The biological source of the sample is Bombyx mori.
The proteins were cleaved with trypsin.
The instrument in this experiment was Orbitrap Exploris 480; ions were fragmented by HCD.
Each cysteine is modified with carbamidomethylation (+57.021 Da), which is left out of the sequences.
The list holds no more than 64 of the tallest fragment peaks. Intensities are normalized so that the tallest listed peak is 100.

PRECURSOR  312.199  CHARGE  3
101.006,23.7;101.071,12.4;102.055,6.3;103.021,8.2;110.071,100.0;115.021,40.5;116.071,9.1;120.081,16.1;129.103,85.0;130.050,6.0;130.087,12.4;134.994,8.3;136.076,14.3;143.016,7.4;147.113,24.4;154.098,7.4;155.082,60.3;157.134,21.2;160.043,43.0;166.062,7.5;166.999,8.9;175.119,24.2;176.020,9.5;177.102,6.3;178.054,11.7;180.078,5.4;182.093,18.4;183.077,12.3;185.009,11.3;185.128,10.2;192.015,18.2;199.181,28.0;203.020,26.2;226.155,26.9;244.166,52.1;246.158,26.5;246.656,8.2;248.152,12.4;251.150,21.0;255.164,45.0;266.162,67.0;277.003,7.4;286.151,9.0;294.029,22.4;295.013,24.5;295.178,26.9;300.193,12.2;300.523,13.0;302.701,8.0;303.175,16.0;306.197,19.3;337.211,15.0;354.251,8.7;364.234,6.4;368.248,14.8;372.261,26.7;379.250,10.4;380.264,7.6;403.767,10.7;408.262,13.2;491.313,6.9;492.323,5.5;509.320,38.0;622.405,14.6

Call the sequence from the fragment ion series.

Since the precursor at m/z 312.199 has charge 3+, its neutral mass is 933.575 Da.

With water plus a proton (19.018) as the starting point, the y ladder from the C-terminus reads:
y1 147.113: +128.095 = K
y2 244.166: +97.053 = P
y3 372.261: +128.095 = K
y4 509.320: +137.059 = H
y5 622.405: +113.085 = L/I
Gap between the last y ion and the whole peptide (MH+): 312.18 = a gap that this step does not resolve

Sequence with mass gaps: <gap 312.18>LHKPK. L = Leu or Ile.

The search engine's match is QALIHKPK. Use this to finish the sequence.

QAL weighs 312.180, for the gap of 312.18.
Peptide mass: 933.576 Da (calculated).

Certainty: confident, 99%
Identified fragments:
y1 147.11
y2 244.17
y3 372.26
y4 509.32
y4++ 255.16
y5 622.41
y6++ 368.25
y7++ 403.77
y1-H2O 129.10
y1-NH3 130.09
y2-H2O 226.16
y3-H2O 354.25
y4-H2O 491.31
b2-H2O 182.09
b2-NH3 183.08
b3-H2O 295.18
b4-H2O 408.26
b6-H2O++ 337.21
a1 101.07
precursor-H2O+++ 306.20
internal LIH 364.23
immonium H 110.07